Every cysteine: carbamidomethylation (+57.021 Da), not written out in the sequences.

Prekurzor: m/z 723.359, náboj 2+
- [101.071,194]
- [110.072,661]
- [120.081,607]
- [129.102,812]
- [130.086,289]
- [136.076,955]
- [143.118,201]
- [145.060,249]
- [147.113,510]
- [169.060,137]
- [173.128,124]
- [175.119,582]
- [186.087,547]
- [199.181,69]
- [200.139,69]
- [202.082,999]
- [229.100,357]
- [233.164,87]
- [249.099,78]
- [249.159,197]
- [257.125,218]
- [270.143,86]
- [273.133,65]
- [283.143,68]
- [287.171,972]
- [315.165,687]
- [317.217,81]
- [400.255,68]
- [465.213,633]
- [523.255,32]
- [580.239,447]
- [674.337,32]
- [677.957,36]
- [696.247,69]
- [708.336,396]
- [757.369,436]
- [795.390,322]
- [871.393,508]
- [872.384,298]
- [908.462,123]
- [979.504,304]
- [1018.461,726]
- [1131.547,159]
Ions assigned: 147.113: y(1), 465.213: y(4), 580.239: y(5), 708.336: y(6), 871.393: y(7), 1018.461: y(8), 1131.547: y(9), 145.060: b(2), 202.082: b(3), 315.165: b(4), 129.102: y(1)-H2O, 130.086: y(1)-NH3, 287.171: y(3)-H2O, 120.081: immonium F, 136.076: immonium Y
What it could be: {"SGGLIFYKDCGTK": "confident, 99%"}
Modified residues: only the fixed ones | Chemical formula: C64H100N16O20S | Theoretical neutral mass: 1444.7021 Da | Matched intensity: 62% | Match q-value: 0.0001

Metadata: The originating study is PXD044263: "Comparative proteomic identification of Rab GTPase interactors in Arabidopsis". The sample is from Arabidopsis thaliana. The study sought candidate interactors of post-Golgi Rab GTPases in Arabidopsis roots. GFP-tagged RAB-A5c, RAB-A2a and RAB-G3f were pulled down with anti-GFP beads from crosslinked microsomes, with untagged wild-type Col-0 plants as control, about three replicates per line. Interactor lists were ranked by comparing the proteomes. Experimental condition: strain: Col-0; material: roots; treatment: naphthyl acetic acid; dose: 5 µM; time: 3 days after treatment (17 days growth); medium: 0.3x Murashige and Skoog, 1% sucrose, liquid; extract: anti-GFP co-immunoprecipitation of crosslinked microsomes. Digestion of the proteins employed trypsin. MS used: Q Exactive.